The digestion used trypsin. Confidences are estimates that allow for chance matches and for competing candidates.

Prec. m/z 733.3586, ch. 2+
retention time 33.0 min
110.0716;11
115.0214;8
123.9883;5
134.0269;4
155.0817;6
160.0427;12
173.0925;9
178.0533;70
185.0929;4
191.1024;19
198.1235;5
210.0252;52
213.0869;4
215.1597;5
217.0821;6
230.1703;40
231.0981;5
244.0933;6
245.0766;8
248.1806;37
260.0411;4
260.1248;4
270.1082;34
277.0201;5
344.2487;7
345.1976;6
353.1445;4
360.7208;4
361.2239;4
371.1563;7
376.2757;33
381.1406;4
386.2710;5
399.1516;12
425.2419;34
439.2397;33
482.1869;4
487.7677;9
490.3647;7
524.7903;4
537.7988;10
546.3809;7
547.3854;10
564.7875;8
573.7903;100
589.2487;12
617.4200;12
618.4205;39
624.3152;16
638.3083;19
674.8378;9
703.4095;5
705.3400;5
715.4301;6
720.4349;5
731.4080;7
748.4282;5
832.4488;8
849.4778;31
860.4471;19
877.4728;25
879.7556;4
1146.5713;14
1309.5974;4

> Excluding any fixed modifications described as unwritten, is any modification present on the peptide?
Yes (a TMT 6/10/11-plex tag on the N-terminus).

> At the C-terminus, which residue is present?
Alanine [A].

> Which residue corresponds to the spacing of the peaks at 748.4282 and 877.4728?
The gap amounts to 129.0446; the matching residue is glutamate (E) at residue mass 129.0426.

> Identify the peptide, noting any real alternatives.
  [TMT6plex]-RFGGTEPGDETA (98%)

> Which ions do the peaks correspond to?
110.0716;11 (unknown)
115.0214;8 (unknown)
123.9883;5 (unknown)
134.0269;4 (unknown)
155.0817;6 (unknown)
160.0427;12 (unknown)
173.0925;9 (y2-H2O)
178.0533;70 (unknown)
185.0929;4 (unknown)
191.1024;19 (y2)
198.1235;5 (unknown)
210.0252;52 (unknown)
213.0869;4 (unknown)
215.1597;5 (unknown)
217.0821;6 (unknown)
230.1703;40 (intact tag)
231.0981;5 (unknown)
244.0933;6 (unknown)
245.0766;8 (unknown)
248.1806;37 (unknown)
260.0411;4 (unknown)
260.1248;4 (unknown)
270.1082;34 (int PGD)
277.0201;5 (unknown)
344.2487;7 (unknown)
345.1976;6 (unknown)
353.1445;4 (unknown)
360.7208;4 (unknown)
361.2239;4 (unknown)
371.1563;7 (unknown)
376.2757;33 (unknown)
381.1406;4 (unknown)
386.2710;5 (b1)
399.1516;12 (int EPGD)
425.2419;34 (unknown)
439.2397;33 (b6^2)
482.1869;4 (unknown)
487.7677;9 (b7^2)
490.3647;7 (unknown)
524.7903;4 (unknown)
537.7988;10 (unknown)
546.3809;7 (unknown)
547.3854;10 (unknown)
564.7875;8 (b9-H2O^2)
573.7903;100 (b9^2)
589.2487;12 (y6)
617.4200;12 (unknown)
618.4205;39 (unknown)
624.3152;16 (unknown)
638.3083;19 (b10^2)
674.8378;9 (unknown)
703.4095;5 (unknown)
705.3400;5 (unknown)
715.4301;6 (unknown)
720.4349;5 (a5)
731.4080;7 (b5-NH3)
748.4282;5 (b5)
832.4488;8 (unknown)
849.4778;31 (a6)
860.4471;19 (b6-NH3)
877.4728;25 (b6)
879.7556;4 (unknown)
1146.5713;14 (b9)
1309.5974;4 (unknown)